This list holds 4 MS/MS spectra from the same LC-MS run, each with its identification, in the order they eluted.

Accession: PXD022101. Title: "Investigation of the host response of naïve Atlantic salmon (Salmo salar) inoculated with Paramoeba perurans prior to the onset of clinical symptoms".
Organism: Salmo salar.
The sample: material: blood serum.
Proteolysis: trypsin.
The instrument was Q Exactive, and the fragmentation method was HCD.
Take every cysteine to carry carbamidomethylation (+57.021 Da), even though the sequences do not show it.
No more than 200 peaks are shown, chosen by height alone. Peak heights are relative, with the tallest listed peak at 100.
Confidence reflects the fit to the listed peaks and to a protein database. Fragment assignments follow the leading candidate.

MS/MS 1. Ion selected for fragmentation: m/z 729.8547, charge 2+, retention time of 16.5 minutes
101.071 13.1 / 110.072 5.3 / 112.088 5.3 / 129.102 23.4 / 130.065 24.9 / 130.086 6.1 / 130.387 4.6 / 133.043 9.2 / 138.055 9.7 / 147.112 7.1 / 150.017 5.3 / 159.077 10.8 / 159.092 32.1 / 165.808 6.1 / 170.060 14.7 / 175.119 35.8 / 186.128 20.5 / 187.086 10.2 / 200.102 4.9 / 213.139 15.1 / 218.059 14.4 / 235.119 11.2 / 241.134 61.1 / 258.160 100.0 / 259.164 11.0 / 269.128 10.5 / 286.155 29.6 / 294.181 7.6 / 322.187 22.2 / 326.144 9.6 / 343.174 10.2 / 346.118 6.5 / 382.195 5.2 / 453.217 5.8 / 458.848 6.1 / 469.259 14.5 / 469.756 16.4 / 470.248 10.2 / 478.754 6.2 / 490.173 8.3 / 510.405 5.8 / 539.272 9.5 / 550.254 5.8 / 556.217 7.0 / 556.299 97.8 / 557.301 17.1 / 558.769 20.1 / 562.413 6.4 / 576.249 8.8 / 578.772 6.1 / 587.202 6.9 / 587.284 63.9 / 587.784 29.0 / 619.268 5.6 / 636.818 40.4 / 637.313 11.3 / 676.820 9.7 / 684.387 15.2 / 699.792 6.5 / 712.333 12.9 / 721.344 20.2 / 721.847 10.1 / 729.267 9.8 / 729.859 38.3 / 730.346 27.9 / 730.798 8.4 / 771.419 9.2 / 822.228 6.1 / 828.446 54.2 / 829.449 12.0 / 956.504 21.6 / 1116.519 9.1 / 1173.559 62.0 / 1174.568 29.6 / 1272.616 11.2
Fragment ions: 101.071 (imm(Q)), 110.072 (imm(H)), 112.088 (imm(R-NH3)), 133.043 (imm(C(cam))), 159.092 (imm(W)), 175.119 (y1), 218.059 (int GC), 235.119 (int PH), 258.160 (a2), 259.164 (a2 13C), 286.155 (b2), 322.187 (y2), 343.174 (b3), 346.118 (int GCQ), 469.756 (y8-H2O++), 470.248 (y8-NH3++), 478.754 (y8++), 539.272 (y4-NH3), 550.254 (y9-NH3++), 556.299 (y4), 557.301 (y4 13C), 558.769 (y9++), 578.772 (y10-NH3++), 587.284 (y10++), 587.784 (y10++ 13C), 636.818 (y11++), 637.313 (y11++ 13C), 684.387 (y5), 721.344 (p-NH3++), 721.847 (p-NH3++ 13C), 729.859 (p++), 771.419 (y6), 828.446 (y7), 829.449 (y7 13C), 956.504 (y8), 1116.519 (y9), 1173.559 (y10), 1174.568 (y10 13C), 1272.616 (y11)
Putative IDs:
1. WVGCQGSKPHFR, 0.99
Observed mass: 1457.695 Da

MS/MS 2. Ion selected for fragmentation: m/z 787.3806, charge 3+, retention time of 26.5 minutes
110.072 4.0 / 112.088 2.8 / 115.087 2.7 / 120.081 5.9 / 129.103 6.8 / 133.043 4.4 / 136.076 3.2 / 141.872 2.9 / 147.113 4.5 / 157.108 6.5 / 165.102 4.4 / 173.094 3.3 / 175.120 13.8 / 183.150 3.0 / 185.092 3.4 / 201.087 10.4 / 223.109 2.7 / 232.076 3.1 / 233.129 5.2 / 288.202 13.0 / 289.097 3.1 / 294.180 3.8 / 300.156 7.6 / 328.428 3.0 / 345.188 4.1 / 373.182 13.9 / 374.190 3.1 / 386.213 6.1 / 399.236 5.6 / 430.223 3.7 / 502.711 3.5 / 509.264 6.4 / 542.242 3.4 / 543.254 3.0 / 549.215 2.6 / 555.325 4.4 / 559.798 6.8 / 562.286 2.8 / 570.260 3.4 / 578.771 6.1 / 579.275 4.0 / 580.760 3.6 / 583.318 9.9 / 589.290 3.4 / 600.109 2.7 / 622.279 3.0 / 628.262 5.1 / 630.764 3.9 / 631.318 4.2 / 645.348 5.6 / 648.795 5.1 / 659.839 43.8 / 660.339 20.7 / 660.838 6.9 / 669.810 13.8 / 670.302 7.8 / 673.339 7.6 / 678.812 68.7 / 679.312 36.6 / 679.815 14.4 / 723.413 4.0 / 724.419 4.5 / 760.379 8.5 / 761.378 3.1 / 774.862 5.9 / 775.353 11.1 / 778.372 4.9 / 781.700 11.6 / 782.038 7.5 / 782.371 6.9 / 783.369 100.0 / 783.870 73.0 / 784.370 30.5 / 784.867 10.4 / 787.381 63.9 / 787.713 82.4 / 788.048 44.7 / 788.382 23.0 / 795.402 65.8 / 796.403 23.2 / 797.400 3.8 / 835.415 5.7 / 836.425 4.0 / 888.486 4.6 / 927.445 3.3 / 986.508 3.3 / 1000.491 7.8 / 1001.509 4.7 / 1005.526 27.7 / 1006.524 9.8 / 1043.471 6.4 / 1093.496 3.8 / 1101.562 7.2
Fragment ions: 112.088 (imm(R-NH3)), 120.081 (imm(F)), 133.043 (imm(C(cam))), 136.076 (imm(Y)), 157.108 (y1-H2O), 175.120 (y1), 345.188 (a3), 373.182 (b3), 386.213 (y3), 509.264 (y9++), 549.215 (int PYQC), 555.325 (a5), 580.760 (y10-NH3++), 583.318 (b5), 589.290 (y10++), 774.862 (y13-NH3++), 778.372 (b7-NH3), 781.700 (p-NH3+++), 782.038 (p-NH3+++ 13C), 782.371 (p-NH3+++ 13C2), 783.369 (y13++), 783.870 (y13++ 13C), 784.370 (y13++ 13C2), 784.867 (y13++ 13C3), 787.381 (p+++), 787.713 (p+++ 13C), 788.048 (p+++ 13C2), 788.382 (p+++ 13C3), 795.402 (b7), 796.403 (b7 13C), 797.400 (b7 13C2), 1000.491 (y9-NH3), 1093.496 (b19++)
Putative IDs:
1. RSEPIPDPYQCPSGFSRPNR, 0.90
From protein: C-type lectin domain-containing protein (LOC106565579, A0A1S3LBJ3)
Taxon: Salmo salar
Observed mass: 2359.120 Da

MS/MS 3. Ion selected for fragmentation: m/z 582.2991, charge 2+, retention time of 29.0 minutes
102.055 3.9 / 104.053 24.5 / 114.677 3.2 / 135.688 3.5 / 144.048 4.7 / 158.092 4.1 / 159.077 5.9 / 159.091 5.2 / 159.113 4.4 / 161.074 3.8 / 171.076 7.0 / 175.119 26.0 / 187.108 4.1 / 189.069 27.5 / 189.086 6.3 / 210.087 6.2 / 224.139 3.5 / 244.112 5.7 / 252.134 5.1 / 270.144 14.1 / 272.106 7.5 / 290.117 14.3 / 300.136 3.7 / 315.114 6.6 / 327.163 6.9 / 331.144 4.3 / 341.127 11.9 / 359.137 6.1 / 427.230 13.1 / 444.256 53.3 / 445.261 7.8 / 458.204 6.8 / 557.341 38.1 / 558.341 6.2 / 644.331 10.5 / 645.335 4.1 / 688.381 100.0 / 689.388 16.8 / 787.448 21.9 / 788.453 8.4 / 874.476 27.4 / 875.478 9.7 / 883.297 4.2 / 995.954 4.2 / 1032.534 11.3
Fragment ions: 104.053 (imm(M)), 158.092 (y1-NH3), 159.077 (int GT), 159.113 (int SV-CO), 161.074 (a2), 171.076 (int TS-H2O), 175.119 (y1), 187.108 (int SV), 189.069 (b2), 189.086 (int TS), 252.134 (int PTA-H2O), 270.144 (int PTA), 272.106 (b3-H2O), 290.117 (b3), 359.137 (b4-H2O), 427.230 (y4-NH3), 444.256 (y4), 445.261 (y4 13C), 458.204 (b5-H2O), 557.341 (y5), 558.341 (y5 13C), 688.381 (y6), 689.388 (y6 13C), 787.448 (y7), 788.453 (y7 13C), 874.476 (y8), 875.478 (y8 13C)
Putative IDs:
1. MGTSVMLPTAR, 0.99
From protein: Lipocalin (LIPO, B5XCL8)
Taxon: Salmo salar
Observed mass: 1162.584 Da

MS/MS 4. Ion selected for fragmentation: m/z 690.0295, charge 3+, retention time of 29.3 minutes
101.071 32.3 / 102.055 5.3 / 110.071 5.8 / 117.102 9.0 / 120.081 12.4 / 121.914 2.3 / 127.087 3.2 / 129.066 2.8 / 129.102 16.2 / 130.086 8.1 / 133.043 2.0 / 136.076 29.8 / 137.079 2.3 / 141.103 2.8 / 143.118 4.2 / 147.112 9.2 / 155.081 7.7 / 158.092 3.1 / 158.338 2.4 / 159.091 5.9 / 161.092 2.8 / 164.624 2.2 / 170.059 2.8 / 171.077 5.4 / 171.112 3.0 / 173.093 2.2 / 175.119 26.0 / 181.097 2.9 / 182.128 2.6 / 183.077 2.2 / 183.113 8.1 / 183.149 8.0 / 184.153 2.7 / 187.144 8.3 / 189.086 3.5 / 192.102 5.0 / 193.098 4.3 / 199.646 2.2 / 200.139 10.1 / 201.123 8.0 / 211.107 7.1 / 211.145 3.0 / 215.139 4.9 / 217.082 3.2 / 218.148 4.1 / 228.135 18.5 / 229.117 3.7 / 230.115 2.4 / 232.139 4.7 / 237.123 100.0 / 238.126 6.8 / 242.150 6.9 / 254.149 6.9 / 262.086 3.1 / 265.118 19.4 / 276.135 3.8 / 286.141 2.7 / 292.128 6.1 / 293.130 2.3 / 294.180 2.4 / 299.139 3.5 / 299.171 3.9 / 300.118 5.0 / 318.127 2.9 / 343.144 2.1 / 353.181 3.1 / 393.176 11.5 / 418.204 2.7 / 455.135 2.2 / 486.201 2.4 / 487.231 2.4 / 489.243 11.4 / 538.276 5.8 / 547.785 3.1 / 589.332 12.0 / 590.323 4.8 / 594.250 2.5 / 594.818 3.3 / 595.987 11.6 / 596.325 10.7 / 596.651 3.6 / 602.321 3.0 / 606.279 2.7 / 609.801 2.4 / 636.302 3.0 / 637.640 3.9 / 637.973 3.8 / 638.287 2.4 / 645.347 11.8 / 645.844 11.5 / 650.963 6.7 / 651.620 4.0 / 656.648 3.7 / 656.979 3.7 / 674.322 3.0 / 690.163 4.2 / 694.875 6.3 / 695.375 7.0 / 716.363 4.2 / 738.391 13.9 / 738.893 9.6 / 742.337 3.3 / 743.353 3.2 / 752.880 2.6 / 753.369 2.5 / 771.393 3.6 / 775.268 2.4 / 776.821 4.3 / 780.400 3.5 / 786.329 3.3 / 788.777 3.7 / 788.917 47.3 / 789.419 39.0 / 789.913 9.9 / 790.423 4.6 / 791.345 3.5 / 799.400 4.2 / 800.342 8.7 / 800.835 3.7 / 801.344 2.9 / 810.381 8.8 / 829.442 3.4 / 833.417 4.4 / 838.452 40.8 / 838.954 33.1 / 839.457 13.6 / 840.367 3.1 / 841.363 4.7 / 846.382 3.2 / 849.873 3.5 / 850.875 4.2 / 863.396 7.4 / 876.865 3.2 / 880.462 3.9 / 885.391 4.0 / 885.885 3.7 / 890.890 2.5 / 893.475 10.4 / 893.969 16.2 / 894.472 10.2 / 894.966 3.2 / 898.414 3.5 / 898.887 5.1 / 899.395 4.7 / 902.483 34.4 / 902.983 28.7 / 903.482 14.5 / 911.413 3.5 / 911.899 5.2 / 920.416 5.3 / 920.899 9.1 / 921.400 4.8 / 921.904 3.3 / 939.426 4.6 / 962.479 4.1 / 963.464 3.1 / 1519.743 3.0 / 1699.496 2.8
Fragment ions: 101.071 (imm(Q)), 102.055 (imm(E)), 136.076 (imm(Y)), 137.079 (imm(Y) 13C), 158.092 (y1-NH3), 161.092 (int TS-CO), 171.077 (int TS-H2O), 175.119 (y1), 183.113 (int VT-H2O), 187.144 (int TI-CO), 189.086 (int TS), 200.139 (int QV-CO), 201.123 (int VT), 215.139 (int TI), 217.082 (int DT), 228.135 (int QV), 237.123 (a2), 238.126 (a2 13C), 265.118 (b2), 292.128 (int YQ), 293.130 (int YQ 13C), 393.176 (b3), 538.276 (y9++), 589.332 (y5), 594.818 (y10++), 645.347 (y11++), 645.844 (y11++ 13C), 694.875 (y12++), 695.375 (y12++ 13C), 738.391 (y13++), 738.893 (y13++ 13C), 780.400 (y14-NH3++), 788.917 (y14++), 789.419 (y14++ 13C), 829.442 (y15-H2O++), 838.452 (y15++), 838.954 (y15++ 13C), 839.457 (y15++ 13C2), 893.475 (y16-H2O++), 893.969 (y16-NH3++), 894.472 (y16-NH3++ 13C), 894.966 (y16-NH3++ 13C2), 902.483 (y16++), 902.983 (y16++ 13C), 903.482 (y16++ 13C2)
Putative IDs:
1. TYQVTSVTITNRDTLAER, 0.99
From protein: Uncharacterized protein isoform X1 (LOC106605344, A0A1S3RWS0)
Taxon: Salmo salar
Observed mass: 2067.067 Da